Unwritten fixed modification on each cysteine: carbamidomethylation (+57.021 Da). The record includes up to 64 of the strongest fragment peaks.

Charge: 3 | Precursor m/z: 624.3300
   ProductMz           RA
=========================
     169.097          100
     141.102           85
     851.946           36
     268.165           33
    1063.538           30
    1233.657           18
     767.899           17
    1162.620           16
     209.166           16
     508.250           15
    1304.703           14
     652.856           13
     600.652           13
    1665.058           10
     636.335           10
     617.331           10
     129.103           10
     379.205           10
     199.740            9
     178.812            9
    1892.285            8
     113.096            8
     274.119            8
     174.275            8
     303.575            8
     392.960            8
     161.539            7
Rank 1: APPAVMAAVDQALKEFGR
Assignment confidence: 0.90
Mods: none
Mass error: -4.8 ppm
Cleavages seen: 10 of 17
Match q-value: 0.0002
Organism: Homo sapiens
Order taken from the database: P3-A4, V5-M6, D10-L13, F16-R18
Fragment assignments:
m/z 141.102: a2
m/z 169.097: b2
m/z 268.165: internal-PAV
m/z 274.119: internal-MAA
m/z 379.205: y3
m/z 508.250: y4
m/z 600.652: y17^3+
m/z 617.331: y11^2+
m/z 636.335: y5
m/z 652.856: y12^2+
m/z 767.899: y14^2+
m/z 851.946: y16^2+
m/z 1063.538: y9
m/z 1162.620: y10
m/z 1233.657: y11
m/z 1304.703: y12

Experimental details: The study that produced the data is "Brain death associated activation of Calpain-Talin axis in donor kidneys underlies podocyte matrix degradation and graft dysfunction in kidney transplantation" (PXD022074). Taxonomy: Homo sapiens. The digest was prepared with trypsin. Mass spectrometer used: Q Exactive HF.